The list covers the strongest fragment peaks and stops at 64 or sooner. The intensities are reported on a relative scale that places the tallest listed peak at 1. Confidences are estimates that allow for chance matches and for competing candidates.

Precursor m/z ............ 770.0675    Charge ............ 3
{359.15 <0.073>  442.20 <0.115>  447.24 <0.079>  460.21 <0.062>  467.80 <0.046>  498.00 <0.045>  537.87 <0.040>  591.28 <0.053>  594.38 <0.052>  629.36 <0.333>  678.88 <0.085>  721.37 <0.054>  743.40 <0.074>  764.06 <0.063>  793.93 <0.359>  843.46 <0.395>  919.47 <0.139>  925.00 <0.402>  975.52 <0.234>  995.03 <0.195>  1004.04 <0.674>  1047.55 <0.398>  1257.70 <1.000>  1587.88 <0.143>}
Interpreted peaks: 447.24: y3 | 919.47: y8 | 1047.55: y9 | 1257.70: y11 | 629.36: y11^2 | 678.88: y12^2 | 743.40: y13^2 | 793.93: y14^2 | 843.46: y15^2 | 925.00: y16^2 | 975.52: y17^2 | 1004.04: y18^2 | 460.21: b5 | 995.03: y18-18^2 | 442.20: b5-18 | 764.06: precursor-18^3
Putative peptide: (ac)-ATSGTYVTEVPLKGSAEKHYK
Estimated confidence: firm, 99%
Elemental formula: C103H162N26O34
Calculated monoisotopic mass: 2307.1747 Da
Cleavages seen: 11 of 20
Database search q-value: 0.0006
Observed mass: 2307.181 Da

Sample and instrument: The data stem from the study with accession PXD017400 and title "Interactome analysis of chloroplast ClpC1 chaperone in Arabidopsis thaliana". Sample organism: Arabidopsis thaliana. Sample conditions: material: rosette leaf, StrepTactin affinity eluate. The digestion used trypsin. Mass spectrometer used: Q Exactive.